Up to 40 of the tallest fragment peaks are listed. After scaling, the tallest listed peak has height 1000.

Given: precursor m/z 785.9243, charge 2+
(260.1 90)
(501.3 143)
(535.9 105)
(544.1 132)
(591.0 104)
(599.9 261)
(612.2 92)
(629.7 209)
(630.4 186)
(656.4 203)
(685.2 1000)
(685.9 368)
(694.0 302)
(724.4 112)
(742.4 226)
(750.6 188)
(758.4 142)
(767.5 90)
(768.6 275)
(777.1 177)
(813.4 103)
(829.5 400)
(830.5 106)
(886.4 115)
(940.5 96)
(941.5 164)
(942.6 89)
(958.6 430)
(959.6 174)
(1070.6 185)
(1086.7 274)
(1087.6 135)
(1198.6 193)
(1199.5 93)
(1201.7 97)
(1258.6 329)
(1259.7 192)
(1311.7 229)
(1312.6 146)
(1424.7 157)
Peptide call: ALQGDKEAQEQILK
Assignment confidence: 99%
Monoisotopic mass: 1569.8362 Da | Mass error: -1.4 ppm | Intensity explained: 85% | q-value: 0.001
Peak labels:
260.1	y2
501.3	y4
630.4	y5
758.4	y6
829.5	y7
958.6	y8
1086.7	y9
544.1	y9^2
1201.7	y10
1258.6	y11
694.0	y12^2
750.6	y13^2
742.4	b7
813.4	b8
941.5	b9
1070.6	b10
535.9	b10^2
1198.6	b11
599.9	b11^2
1311.7	b12
656.4	b12^2
1424.7	b13
940.5	y8-18
685.2	y12-18^2
724.4	b7-18
777.1	precursor-18^2
830.5	y7+i
942.6	b9+i
959.6	y8+i
1087.6	y9+i
1199.5	b11+i
1259.7	y11+i
1312.6	b12+i

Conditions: Protease: trypsin. Setup: LTQ Orbitrap Velos, CID. The fragment scans are low resolution (about ±0.5 m/z).